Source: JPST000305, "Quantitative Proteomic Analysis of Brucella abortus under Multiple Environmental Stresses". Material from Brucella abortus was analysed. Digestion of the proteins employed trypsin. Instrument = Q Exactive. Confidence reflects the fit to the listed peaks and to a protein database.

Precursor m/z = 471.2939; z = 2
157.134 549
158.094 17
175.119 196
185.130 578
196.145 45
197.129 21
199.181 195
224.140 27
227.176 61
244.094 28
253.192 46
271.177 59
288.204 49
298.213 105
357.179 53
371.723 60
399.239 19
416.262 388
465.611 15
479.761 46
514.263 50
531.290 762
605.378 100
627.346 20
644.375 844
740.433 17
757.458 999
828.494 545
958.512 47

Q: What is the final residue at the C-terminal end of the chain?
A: Residue: arginine (R).

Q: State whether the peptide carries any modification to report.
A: Nope.

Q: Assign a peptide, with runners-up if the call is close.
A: LALLDQIR [0.99]

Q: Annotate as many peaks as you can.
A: y6 (757.458), y5 (644.375), y4 (531.290), b2 (185.130), a2 (157.134), y7 (828.494), y3 (416.262), y1 (175.119), internal LL-CO (199.181), b3 (298.213), internal LL (227.176), y2-NH3 (271.177), internal LDQ (357.179), y4-NH3 (514.263), y2 (288.204), internal DQ (244.094), y5-NH3 (627.346), y3-NH3 (399.239), y6-NH3 (740.433), y1-NH3 (158.094)